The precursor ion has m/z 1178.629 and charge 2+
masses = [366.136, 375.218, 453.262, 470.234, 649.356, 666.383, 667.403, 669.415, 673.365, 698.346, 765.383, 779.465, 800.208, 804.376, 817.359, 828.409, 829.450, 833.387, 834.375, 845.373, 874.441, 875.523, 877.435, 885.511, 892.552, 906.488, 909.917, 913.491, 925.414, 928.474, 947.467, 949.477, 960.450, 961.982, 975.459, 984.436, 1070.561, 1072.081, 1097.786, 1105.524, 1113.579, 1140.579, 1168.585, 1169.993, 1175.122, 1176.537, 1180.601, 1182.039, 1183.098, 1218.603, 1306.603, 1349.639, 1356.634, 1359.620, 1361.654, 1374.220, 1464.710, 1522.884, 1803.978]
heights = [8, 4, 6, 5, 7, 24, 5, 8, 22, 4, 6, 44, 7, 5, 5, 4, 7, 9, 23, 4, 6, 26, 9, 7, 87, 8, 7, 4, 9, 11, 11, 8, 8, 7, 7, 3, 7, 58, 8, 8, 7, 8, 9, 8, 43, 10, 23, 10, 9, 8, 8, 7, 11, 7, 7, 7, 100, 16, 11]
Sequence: NVPELIILPVYSALPSEMQSR 0.90
Formula: C106H174N26O32S; Cleavages seen: 8 of 20; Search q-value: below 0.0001
Matched peaks:
| m/z | ion |
|---|---|
| 834.375 | y7 |
| 947.467 | y8 +L |
| 1105.524 | y10 +SA |
| 1464.710 | y13 +PVY |
| 1803.978 | y16 +IIL |
| 1072.081 | y19 2+ +PEL |
| 666.383 | b6 |
| 779.465 | b7 +I |
| 892.552 | b8 +L |
| 1522.884 | b14 |
| 817.359 | y7-NH3 |
| 1349.639 | y12-H2O |
| 649.356 | b6-NH3 |
| 875.523 | b8-NH3 |

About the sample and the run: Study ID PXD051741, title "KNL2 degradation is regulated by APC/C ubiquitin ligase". Organism: Arabidopsis thaliana. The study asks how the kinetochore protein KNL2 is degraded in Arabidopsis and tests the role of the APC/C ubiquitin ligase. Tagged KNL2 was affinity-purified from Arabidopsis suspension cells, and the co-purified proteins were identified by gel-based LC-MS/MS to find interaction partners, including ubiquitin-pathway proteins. Sample conditions: extract: IgG bead affinity purification, in-gel tryptic digest. enzyme=trypsin. Acquisition instrument: maXis.